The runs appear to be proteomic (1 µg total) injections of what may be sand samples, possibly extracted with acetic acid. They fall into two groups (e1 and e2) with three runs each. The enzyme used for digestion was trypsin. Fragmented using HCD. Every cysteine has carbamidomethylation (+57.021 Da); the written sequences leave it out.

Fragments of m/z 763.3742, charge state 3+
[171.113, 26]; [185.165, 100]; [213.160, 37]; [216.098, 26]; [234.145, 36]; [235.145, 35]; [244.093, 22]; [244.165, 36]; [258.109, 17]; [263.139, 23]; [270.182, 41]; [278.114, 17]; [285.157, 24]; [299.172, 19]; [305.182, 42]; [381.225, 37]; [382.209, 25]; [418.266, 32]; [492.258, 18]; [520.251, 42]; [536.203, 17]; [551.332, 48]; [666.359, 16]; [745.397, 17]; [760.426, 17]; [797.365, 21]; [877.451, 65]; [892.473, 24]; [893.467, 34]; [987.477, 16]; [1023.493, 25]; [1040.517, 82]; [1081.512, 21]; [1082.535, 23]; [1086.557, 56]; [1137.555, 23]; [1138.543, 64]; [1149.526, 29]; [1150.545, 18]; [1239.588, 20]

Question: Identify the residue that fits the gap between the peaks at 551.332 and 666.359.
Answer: The observed gap, 115.027, agrees with the residue mass of aspartate (D), 115.027.

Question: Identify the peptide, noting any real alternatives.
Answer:
1. VIGIQEYDCAVYNPDGIHPK: very high

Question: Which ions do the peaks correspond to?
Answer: {"171.113": "internal IG", "185.165": "a2", "213.160": "b2", "235.145": "internal VY-CO", "244.165": "y2", "258.109": "internal QE", "263.139": "internal VY", "270.182": "b3", "278.114": "internal YN", "299.172": "internal GIQ", "381.225": "y3", "382.209": "y7^2", "520.251": "internal PDGIH", "536.203": "internal QEYD", "551.332": "y5", "666.359": "y6", "745.397": "y7-H2O", "877.451": "y8", "1023.493": "y9-NH3", "1040.517": "y9", "1149.526": "b10"}